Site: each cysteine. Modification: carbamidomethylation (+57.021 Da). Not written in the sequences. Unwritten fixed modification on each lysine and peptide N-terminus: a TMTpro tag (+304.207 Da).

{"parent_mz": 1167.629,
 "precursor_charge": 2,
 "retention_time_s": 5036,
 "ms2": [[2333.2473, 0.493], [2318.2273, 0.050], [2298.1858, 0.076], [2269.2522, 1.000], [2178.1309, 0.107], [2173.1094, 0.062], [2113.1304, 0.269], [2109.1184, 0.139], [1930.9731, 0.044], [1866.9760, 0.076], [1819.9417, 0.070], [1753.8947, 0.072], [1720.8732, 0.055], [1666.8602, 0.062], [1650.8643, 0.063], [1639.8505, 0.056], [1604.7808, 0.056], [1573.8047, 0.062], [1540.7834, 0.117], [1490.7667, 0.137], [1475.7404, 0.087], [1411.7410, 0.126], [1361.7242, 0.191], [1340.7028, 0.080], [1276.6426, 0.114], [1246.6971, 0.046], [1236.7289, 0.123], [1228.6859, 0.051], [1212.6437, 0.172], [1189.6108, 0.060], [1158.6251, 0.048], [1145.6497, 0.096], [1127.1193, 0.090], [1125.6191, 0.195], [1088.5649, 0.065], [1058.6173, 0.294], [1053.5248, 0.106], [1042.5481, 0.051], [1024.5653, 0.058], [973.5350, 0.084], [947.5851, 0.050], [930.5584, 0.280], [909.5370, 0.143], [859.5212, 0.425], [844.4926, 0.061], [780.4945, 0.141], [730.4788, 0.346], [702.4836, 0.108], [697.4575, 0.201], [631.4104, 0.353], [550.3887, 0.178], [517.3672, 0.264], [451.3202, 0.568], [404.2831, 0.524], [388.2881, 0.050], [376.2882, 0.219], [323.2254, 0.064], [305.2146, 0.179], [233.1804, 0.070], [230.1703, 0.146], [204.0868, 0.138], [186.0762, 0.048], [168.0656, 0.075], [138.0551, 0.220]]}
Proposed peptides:
* VLNVEAQSTDEM[Oxidation]FVK - 99%
Modifications: oxidation on M12
Chemical formula: C90[13C]14H170N20[15N]4O33S
Calculated mass: 2333.2434 Da
Bond coverage: 14 of 14
Source protein: Leukocyte surface antigen CD47 (Cd47, P97829)
Residues: 43-57
Observed mass: 2333.243 Da
Order taken from the database: none
Labelled peaks: 305.2146: whole tag; 376.2882: a1; 404.2831: b1; 451.3202: y1; 517.3672: b2; 550.3887: y2; 631.4104: b3; 697.4575: y3; 702.4836: a4; 730.4788: b4; 780.4945: y4-CH4SO; 844.4926: y4; 859.5212: b5; 909.5370: y5-CH4SO; 930.5584: b6; 973.5350: y5; 1024.5653: y6-CH4SO; 1058.6173: b7; 1088.5649: y6; 1125.6191: y7-CH4SO; 1145.6497: b8; 1158.6251: precursor-H2O++; 1189.6108: y7; 1212.6437: y8-CH4SO; 1228.6859: b9-H2O; 1246.6971: b9; 1276.6426: y8; 1340.7028: y9-CH4SO; 1361.7242: b10; 1411.7410: y10-CH4SO; 1475.7404: y10; 1490.7667: b11; 1540.7834: y11-CH4SO; 1573.8047: b12-CH4SO; 1604.7808: y11; 1639.8505: y12-CH4SO; 1720.8732: b13-CH4SO; 1753.8947: y13-CH4SO; 1819.9417: b14-CH4SO; 1866.9760: y14-CH4SO; 1930.9731: y14

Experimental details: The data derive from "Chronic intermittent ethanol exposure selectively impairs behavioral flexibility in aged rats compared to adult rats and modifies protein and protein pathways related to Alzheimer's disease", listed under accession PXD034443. The specimen is from Rattus norvegicus. Experimental condition: material: hippocampus; time: young adult (8 weeks old at start); tmt mix: ethanol gavage and water gavage rats; fraction: 2. Enzyme used for proteolysis: trypsin. The spectra were recorded on Q Exactive HF.